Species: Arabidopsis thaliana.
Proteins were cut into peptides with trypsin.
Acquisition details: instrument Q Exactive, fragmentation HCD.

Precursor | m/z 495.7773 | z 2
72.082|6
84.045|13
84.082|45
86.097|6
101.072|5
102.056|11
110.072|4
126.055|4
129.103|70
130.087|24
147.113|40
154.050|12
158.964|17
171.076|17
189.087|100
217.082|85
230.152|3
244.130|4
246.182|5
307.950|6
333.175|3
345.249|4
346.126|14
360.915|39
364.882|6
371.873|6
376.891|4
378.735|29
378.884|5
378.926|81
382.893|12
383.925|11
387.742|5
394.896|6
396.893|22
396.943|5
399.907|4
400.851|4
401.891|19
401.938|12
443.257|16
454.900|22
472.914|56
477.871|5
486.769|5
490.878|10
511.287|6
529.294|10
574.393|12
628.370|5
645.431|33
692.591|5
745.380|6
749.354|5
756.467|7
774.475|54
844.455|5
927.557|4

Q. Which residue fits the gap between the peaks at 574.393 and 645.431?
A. For a gap of 71.038, the match is alanine (A), with residue mass 71.037.

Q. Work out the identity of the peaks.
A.
147.113 → y1
246.182 → y2
345.249 → y3
574.393 → y5
645.431 → y6
774.475 → y7
387.742 → y7^2+
217.082 → b2
346.126 → b3
745.380 → b7
129.103 → y1-H2O
130.087 → y1-NH3
756.467 → y7-H2O
378.735 → y7-H2O^2+
443.257 → y8-H2O^2+
189.087 → a2
486.769 → precursor-H2O^2+
230.152 → int. TK
72.082 → immonium V
84.045 → immonium E-H2O
84.082 → immonium K-NH3
102.056 → immonium E

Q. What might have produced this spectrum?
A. SEEATKVVK
Confidence: 0.99
Close rivals: none close

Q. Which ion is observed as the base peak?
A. Peak m/z 189.087 -> a2: the first 2 residues (SE), charge 1+, minus CO.

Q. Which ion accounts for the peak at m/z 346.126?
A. It is b3 at m/z 346.126: the first 3 residues (SEE), charge 1+.

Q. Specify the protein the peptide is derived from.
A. DEK domain-containing chromatin-associated protein 3 (DEK3, Q9SUA1), residues 505 to 513 (shared; other genes: 4).

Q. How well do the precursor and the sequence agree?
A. The calculated m/z comes out at 495.7769, for an error of +0.7 ppm.